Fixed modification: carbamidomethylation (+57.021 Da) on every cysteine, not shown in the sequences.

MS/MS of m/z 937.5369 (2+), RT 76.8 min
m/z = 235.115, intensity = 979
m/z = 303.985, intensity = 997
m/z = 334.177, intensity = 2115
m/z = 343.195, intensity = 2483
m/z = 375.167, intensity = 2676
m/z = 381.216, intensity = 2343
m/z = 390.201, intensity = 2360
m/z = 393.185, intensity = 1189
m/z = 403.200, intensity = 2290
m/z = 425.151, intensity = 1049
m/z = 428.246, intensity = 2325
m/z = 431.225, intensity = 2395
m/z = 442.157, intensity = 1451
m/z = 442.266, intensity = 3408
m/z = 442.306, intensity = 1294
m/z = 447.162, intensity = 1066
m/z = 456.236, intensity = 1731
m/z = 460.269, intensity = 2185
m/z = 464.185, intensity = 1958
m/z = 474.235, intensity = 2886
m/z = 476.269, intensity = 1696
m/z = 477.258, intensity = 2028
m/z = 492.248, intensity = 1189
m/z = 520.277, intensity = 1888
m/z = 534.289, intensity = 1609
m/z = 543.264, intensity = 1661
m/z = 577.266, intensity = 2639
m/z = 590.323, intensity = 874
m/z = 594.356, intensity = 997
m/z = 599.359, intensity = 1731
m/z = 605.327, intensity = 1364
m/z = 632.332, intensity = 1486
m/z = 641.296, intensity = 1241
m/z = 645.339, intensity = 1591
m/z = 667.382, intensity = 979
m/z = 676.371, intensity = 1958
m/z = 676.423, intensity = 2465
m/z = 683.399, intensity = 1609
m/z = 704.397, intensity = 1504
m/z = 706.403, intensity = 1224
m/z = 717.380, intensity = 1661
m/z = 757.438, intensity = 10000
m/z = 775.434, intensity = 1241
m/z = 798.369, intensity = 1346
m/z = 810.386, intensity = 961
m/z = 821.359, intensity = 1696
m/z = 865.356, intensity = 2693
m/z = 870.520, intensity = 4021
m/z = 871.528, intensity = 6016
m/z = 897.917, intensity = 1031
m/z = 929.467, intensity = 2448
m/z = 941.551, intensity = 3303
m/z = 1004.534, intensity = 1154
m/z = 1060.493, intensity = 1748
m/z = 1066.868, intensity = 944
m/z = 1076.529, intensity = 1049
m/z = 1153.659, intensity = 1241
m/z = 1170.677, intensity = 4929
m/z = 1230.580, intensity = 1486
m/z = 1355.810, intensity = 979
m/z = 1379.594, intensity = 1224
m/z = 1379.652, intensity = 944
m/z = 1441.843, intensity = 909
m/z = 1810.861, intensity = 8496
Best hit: YAVVSALAASALPALVMAR 0.99
PTMs: none
Calculated mass: 1873.0495 Da
Precursor mass error: +5.2 ppm
Intensity explained: 28%
Cleavages seen: 9 of 18
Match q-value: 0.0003
Source protein: Large ribosomal subunit protein uL4 C-terminal domain-containing protein (CHLRE_09g397697v5, A8J0I0)
Residues: 122-140
Organism: Chlamydomonas reinhardtii
Neutral mass: 1873.059 Da
Residues whose order the peaks leave open: Y1-V3, A6-L7, A9-S10, P13-L15, V16-R19
What each peak is:
m/z = 235.115, intensity = 979, ion = ?
m/z = 303.985, intensity = 997, ion = ?
m/z = 334.177, intensity = 2115, ion = b3+
m/z = 343.195, intensity = 2483, ion = SALA internal
m/z = 375.167, intensity = 2676, ion = ?
m/z = 381.216, intensity = 2343, ion = ?
m/z = 390.201, intensity = 2360, ion = ?
m/z = 393.185, intensity = 1189, ion = ?
m/z = 403.200, intensity = 2290, ion = ?
m/z = 425.151, intensity = 1049, ion = ?
m/z = 428.246, intensity = 2325, ion = ?
m/z = 431.225, intensity = 2395, ion = ?
m/z = 442.157, intensity = 1451, ion = ?
m/z = 442.266, intensity = 3408, ion = ?
m/z = 442.306, intensity = 1294, ion = ?
m/z = 447.162, intensity = 1066, ion = ?
m/z = 456.236, intensity = 1731, ion = ?
m/z = 460.269, intensity = 2185, ion = ?
m/z = 464.185, intensity = 1958, ion = ?
m/z = 474.235, intensity = 2886, ion = ?
m/z = 476.269, intensity = 1696, ion = y4+
m/z = 477.258, intensity = 2028, ion = ?
m/z = 492.248, intensity = 1189, ion = ?
m/z = 520.277, intensity = 1888, ion = b5+
m/z = 534.289, intensity = 1609, ion = ?
m/z = 543.264, intensity = 1661, ion = ?
m/z = 577.266, intensity = 2639, ion = ?
m/z = 590.323, intensity = 874, ion = ?
m/z = 594.356, intensity = 997, ion = ?
m/z = 599.359, intensity = 1731, ion = ?
m/z = 605.327, intensity = 1364, ion = ?
m/z = 632.332, intensity = 1486, ion = ?
m/z = 641.296, intensity = 1241, ion = ?
m/z = 645.339, intensity = 1591, ion = ?
m/z = 667.382, intensity = 979, ion = ?
m/z = 676.371, intensity = 1958, ion = ?
m/z = 676.423, intensity = 2465, ion = ?
m/z = 683.399, intensity = 1609, ion = ?
m/z = 704.397, intensity = 1504, ion = b7+
m/z = 706.403, intensity = 1224, ion = ?
m/z = 717.380, intensity = 1661, ion = ?
m/z = 757.438, intensity = 10000, ion = y7+
m/z = 775.434, intensity = 1241, ion = b8+
m/z = 798.369, intensity = 1346, ion = ?
m/z = 810.386, intensity = 961, ion = ?
m/z = 821.359, intensity = 1696, ion = ?
m/z = 865.356, intensity = 2693, ion = ?
m/z = 870.520, intensity = 4021, ion = y8+
m/z = 871.528, intensity = 6016, ion = ?
m/z = 897.917, intensity = 1031, ion = ?
m/z = 929.467, intensity = 2448, ion = ?
m/z = 941.551, intensity = 3303, ion = y9+
m/z = 1004.534, intensity = 1154, ion = b11+
m/z = 1060.493, intensity = 1748, ion = ?
m/z = 1066.868, intensity = 944, ion = ?
m/z = 1076.529, intensity = 1049, ion = ?
m/z = 1153.659, intensity = 1241, ion = y12-NH3+
m/z = 1170.677, intensity = 4929, ion = y12+
m/z = 1230.580, intensity = 1486, ion = ?
m/z = 1355.810, intensity = 979, ion = ?
m/z = 1379.594, intensity = 1224, ion = ?
m/z = 1379.652, intensity = 944, ion = ?
m/z = 1441.843, intensity = 909, ion = y15+
m/z = 1810.861, intensity = 8496, ion = ?

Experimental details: The proteins had been digested by trypsin. The instrument in this experiment was Q Exactive.